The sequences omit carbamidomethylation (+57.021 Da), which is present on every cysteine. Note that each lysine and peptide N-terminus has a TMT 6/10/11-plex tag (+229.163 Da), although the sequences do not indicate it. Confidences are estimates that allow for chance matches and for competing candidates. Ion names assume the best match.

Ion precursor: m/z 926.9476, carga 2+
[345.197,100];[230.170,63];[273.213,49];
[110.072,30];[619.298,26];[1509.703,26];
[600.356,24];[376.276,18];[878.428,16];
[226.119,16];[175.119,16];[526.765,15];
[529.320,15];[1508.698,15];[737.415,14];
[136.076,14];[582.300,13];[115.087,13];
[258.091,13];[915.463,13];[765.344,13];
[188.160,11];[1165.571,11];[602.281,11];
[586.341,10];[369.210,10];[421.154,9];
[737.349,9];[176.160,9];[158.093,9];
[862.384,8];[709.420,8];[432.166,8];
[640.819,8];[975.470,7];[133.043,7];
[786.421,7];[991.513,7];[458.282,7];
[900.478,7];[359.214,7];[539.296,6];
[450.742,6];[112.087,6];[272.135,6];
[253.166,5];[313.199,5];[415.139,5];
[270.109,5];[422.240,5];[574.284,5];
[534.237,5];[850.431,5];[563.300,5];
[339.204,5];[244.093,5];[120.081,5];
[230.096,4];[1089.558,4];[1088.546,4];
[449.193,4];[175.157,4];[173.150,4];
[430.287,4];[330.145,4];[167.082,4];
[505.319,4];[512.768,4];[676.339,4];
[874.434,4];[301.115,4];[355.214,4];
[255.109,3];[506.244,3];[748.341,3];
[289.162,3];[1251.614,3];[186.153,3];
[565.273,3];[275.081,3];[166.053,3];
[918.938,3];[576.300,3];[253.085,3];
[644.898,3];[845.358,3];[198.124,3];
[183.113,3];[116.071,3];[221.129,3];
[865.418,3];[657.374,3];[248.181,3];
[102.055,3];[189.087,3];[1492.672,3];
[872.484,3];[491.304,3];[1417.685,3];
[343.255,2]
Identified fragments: y1 +R 175.119 | y2 +N 289.162 | y3 +C 449.193 | y5 +GI 619.298 | y6 +E 748.341 | y7 +N 862.384 | y8 +I 975.470 | y9 +L 1088.546 | y10 +Y 1251.614 | y12 +PC 1508.698 | b1 +D 345.197 | b3 +PC 602.281 | b4 +Y 765.344 | b5 +L 878.428 | b6 +I 991.513 | y1-NH3 158.093 | y2-NH3 272.135 | y3-NH3 432.166 | y7-NH3 845.358 | a3 574.284 | a4 737.349 | a5 850.431 | internal-NEG 301.115 | internal-PCY 421.154 | internal-PCYL 534.237 | imm. E 102.055 | imm. R-NH3 112.087 | imm. C(cam) 133.043 | imm. Y 136.076 | intact tag 230.170 | y9 M+1 1089.558 | y12 M+1 1509.703
Interpretation: DPCYLINEGICNR
Chance of being right: 0.99
Other contenders: none
PTMs: only the fixed ones | Elemental formula: C75[13C]4H126N21[15N]O25S2 | Precursor mass error: -0.2 ppm | Bond coverage: 10 of 12 | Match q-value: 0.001 | Neutral mass: 1851.881 Da | Stretches of unproven order: P2-C3, G9-I10

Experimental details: organism=Mus musculus. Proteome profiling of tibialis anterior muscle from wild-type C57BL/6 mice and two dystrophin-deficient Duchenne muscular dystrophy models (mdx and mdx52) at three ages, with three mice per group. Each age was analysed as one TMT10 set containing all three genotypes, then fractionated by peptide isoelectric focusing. Sample conditions: strain: C57BL/6 background; material: tibialis anterior muscle; health: mixed: healthy and Duchenne muscular dystrophy models; time: 16 weeks of age; multiplexed genotypes: wild type, mdx, mdx52 (3 mice each); fraction: IEF fraction 32. Protease: trypsin. Which instrument and fragmentation? Q Exactive and HCD.